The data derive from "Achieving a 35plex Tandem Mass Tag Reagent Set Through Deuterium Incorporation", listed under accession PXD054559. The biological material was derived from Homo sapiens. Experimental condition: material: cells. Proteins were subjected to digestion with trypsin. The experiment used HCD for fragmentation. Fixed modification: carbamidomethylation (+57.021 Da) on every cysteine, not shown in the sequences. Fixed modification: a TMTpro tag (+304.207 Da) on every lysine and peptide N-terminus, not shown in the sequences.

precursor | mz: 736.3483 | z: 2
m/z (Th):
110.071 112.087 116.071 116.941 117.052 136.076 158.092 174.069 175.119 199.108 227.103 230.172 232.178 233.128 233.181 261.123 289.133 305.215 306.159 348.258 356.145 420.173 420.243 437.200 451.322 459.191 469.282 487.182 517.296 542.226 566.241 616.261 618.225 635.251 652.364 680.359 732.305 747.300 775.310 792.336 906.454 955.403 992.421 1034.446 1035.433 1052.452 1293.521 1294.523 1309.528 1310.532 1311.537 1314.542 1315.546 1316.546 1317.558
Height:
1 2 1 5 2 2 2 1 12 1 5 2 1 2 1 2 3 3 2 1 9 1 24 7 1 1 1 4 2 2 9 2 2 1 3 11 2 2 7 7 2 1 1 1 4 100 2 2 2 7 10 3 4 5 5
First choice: DPYPEEMMR (confidence 99%)
Explained intensity: 78%
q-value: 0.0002
Source protein: Tight junction protein 1 (TJP1, Q07157)
Protein positions: 1006-1014
Observed mass: 1470.682 Da
Stretches of unproven order: P4-E5
Peak annotations: imm. R-NH3 = 112.087, imm. Y = 136.076, y1-NH3 = 158.092, y1 = 175.119, internal PE-CO = 199.108, internal PE = 227.103, internal PY-CO = 233.128, internal PY = 261.123, y2-NH3 = 289.133, tag ion = 305.215, y2 = 306.159, internal PEE = 356.145, y3-NH3 = 420.173, b1 = 420.243, y3 = 437.200, internal PEEM = 487.182, b2 = 517.296, y4 = 566.241, internal PYPEE = 616.261, internal PEEMM = 618.225, a3 = 652.364, b3 = 680.359, internal PYPEEM = 747.300, y6-NH3 = 775.310, y6 = 792.336, b5 = 906.454, y7 = 955.403, y8-H2O = 1034.446, y8-NH3 = 1035.433, y8 = 1052.452